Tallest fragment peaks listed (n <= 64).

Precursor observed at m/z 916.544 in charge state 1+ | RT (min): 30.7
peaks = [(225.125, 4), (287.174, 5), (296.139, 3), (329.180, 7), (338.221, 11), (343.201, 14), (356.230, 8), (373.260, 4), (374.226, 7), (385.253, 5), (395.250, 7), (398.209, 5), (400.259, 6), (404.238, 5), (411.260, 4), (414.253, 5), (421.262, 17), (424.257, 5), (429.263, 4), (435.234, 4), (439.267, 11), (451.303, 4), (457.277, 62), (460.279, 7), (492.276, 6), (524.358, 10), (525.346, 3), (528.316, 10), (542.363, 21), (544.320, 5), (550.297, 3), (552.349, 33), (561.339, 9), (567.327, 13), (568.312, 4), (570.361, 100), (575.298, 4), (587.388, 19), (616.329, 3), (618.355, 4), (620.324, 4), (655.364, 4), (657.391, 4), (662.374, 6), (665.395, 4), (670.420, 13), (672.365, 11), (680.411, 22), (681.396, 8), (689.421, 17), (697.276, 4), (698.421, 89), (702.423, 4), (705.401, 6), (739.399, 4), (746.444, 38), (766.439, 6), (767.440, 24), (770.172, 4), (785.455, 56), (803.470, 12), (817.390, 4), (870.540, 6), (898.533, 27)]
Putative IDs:
1) GLGKTIQSI (leaning)
2) GLGKTLQSI (doubtful)
Precursor neutral mass: 915.537 Da
Matched peaks for the first candidate: 460.279 (y4); 689.421 (y6); 746.444 (y7); 356.230 (b4); 457.277 (b5); 570.361 (b6); 698.421 (b7); 785.455 (b8); 329.180 (y3-H2O); 338.221 (b4-H2O); 439.267 (b5-H2O); 552.349 (b6-H2O); 680.411 (b7-H2O); 681.396 (b7-NH3); 767.440 (b8-H2O); 542.363 (a6); 670.420 (a7); 898.533 (prec-H2O); 287.174 (internal GKT); 343.201 (internal TIQ); 400.259 (internal LGKT)

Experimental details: The sample comes from Homo sapiens. Recorded for this sample: material: pancreatic islets; clinical group: non-diabetic donor; treatment: none (untreated); extract: HLA class I-bound peptides (W6/32 immunoprecipitation). The peptides were analyzed without enzymatic digestion. Run on timsTOF SCP.